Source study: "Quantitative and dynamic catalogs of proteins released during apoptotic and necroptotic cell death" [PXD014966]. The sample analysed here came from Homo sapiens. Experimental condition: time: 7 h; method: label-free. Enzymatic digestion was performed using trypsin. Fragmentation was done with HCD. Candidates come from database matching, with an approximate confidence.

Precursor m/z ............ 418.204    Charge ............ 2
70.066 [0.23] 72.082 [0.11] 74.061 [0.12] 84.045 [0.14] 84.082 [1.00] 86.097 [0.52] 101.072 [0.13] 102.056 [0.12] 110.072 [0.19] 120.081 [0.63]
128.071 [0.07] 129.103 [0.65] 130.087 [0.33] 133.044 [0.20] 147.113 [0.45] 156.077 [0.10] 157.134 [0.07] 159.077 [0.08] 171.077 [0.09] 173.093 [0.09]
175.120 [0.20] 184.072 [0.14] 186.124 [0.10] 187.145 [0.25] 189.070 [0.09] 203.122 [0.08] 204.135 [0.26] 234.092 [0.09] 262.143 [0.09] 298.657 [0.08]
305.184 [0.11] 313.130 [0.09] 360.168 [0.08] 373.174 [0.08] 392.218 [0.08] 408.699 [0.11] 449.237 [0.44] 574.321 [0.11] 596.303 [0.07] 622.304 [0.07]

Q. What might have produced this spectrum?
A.
  C(+57.02)TALQDK | 0.98

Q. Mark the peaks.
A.
ion	m/z
imm. K-NH3	84.082
y1-H2O	129.103
imm. L/I	86.097
y1	147.113
y1-NH3	130.087
a1	133.044
imm. Q-NH3	84.045
imm. Q	101.072
imm. T	74.061
y5	574.321
a2	234.092
y2	262.143
y3-NH3	373.174

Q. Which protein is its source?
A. THO complex subunit 2 (THOC2, Q8NI27), residues 931 to 937.